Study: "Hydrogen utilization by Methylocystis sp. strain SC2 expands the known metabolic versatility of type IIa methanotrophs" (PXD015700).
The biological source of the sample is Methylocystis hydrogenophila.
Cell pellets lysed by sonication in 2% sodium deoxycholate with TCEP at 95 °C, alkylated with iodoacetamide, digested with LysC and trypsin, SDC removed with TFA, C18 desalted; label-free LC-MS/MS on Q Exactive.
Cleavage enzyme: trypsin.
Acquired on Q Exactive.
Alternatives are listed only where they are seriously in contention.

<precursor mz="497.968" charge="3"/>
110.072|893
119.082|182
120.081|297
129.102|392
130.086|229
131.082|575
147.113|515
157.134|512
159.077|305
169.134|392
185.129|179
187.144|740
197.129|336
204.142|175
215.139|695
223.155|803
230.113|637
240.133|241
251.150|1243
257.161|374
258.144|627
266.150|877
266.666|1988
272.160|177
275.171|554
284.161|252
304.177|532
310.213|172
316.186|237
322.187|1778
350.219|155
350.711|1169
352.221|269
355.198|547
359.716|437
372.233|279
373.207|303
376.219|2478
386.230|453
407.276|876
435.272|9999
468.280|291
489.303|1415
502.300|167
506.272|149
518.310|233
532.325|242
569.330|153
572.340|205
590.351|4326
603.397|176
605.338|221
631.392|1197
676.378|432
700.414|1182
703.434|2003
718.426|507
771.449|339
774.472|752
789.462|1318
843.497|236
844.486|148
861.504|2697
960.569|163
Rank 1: HIAIPVSAITITQK
Probability correct: 99%
Competing matches: none close
PTMs: none
Chemical formula: C68H118N18O19
Cleavages seen: 12 of 13
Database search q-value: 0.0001
Precursor neutral mass: 1490.882 Da
Order not fixed by the main ion series: H1-I2
Identified fragments: 110.072 imm(H); 129.102 y1-H2O; 130.086 y1-NH3; 131.082 internal SA-CO; 147.113 y1; 157.134 internal IA-CO; 159.077 internal SA; 169.134 internal PV-CO; 185.129 internal IA; 187.144 internal IT-CO; 197.129 internal PV; 215.139 internal IT; 223.155 a2; 230.113 internal TQ; 251.150 b2; 257.161 y2-H2O; 258.144 y2-NH3; 266.150 internal PVS-H2O; 266.666 b5++; 272.160 internal SAI; 275.171 y2; 284.161 internal PVS; 304.177 b3-H2O; 310.213 internal IPV; 316.186 internal TIT; 322.187 b3; 350.711 b7-H2O++; 352.221 y6++; 355.198 internal PVSA; 359.716 b7++; 373.207 internal SAIT; 376.219 y3; 386.230 b8-H2O++; 407.276 a4; 435.272 b4; 468.280 internal PVSAI; 489.303 y4; 502.300 b10++; 532.325 b5; 569.330 internal PVSAIT; 572.340 y5-H2O; 590.351 y5; 603.397 a6; 631.392 b6; 700.414 b7-H2O; 703.434 y6; 718.426 b7; 771.449 b8-H2O; 774.472 y7; 789.462 b8; 843.497 y8-H2O; 844.486 y8-NH3; 861.504 y8; 960.569 y9